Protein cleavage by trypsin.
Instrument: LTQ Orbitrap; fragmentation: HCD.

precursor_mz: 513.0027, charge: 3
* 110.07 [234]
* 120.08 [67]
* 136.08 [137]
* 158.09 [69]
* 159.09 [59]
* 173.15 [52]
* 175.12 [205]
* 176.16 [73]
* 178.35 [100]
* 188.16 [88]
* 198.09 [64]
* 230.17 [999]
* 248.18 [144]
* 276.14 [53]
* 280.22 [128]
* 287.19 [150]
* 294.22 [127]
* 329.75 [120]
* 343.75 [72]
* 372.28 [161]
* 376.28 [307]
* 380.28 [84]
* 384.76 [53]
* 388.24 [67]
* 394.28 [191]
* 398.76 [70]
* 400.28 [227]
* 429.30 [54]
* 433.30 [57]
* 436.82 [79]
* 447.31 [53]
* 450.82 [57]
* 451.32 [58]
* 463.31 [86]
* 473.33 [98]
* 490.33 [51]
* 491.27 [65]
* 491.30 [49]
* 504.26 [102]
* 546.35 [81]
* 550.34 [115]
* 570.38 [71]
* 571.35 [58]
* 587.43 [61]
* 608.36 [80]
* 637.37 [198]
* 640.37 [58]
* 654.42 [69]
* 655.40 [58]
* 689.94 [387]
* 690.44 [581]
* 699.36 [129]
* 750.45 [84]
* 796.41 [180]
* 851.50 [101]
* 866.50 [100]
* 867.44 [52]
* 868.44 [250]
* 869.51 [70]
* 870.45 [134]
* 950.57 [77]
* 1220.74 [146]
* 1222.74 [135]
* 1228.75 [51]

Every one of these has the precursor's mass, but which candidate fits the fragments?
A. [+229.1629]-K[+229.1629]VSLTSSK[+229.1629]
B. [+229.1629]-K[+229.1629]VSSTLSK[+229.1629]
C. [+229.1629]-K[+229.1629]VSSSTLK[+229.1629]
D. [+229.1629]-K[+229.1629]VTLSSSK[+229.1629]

D. Matching the b and y ions to the spectrum gives 8 for A, 7 for B, 6 for C and 12 for D.

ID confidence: confident, 99%
Fragment assignments:
| m/z | ion |
|---|---|
| 376.28 | y1 |
| 463.31 | y2 |
| 550.34 | y3 |
| 637.37 | y4 |
| 750.45 | y5 |
| 851.50 | y6 |
| 950.57 | y7 |
| 587.43 | b1 |
| 294.22 | b1^2 |
| 343.75 | b2^2 |
| 394.28 | b3^2 |
| 450.82 | b4^2 |
| 230.17 | intact tag |
| 451.32 | b4^2 M+1 |